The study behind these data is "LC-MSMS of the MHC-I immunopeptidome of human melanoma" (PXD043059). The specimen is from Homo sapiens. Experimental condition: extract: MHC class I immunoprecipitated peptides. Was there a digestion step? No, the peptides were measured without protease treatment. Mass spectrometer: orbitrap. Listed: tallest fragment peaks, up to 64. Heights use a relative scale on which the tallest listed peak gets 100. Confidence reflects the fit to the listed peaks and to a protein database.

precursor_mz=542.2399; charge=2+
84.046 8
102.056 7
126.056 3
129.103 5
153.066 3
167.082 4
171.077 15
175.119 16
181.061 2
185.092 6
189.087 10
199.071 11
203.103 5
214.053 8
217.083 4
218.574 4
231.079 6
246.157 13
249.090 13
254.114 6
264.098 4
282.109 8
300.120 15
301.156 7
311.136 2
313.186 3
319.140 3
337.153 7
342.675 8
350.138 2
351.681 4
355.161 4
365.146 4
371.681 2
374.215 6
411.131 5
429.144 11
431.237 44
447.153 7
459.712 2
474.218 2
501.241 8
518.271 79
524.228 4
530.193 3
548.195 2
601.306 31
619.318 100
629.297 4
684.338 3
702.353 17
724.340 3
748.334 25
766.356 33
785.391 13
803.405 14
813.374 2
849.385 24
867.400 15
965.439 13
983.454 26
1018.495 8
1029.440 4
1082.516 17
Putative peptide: ESTM(+15.99)TSGQAR
Match probability: 0.99
PTMs: oxidation on M4; Monoisotopic mass: 1082.4662 Da; Precursor mass error: -0.9 ppm; Share of listed intensity explained: 66%; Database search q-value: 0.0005; Source protein: Transmembrane protein 248 (TMEM248, Q9NWD8); Order not shown by the fragments: E1-S2
Peak annotations: 84.046 [imm(E-H2O)], 102.056 [a1], 175.119 [y1], 189.087 [a2], 199.071 [b2-H2O], 217.083 [b2], 231.079 [int TM(+15.99)-H2O], 246.157 [y2], 249.090 [int TM(+15.99)], 300.120 [b3-H2O], 301.156 [y6-H2O++], 350.138 [int TM(+15.99)T], 374.215 [y3], 431.237 [y4], 447.153 [b4-H2O], 501.241 [y5-NH3], 518.271 [y5], 601.306 [y6-H2O], 619.318 [y6], 702.353 [y7-CH4SO], 766.356 [y7], 803.405 [y8-CH4SO], 849.385 [y8-H2O], 867.400 [y8]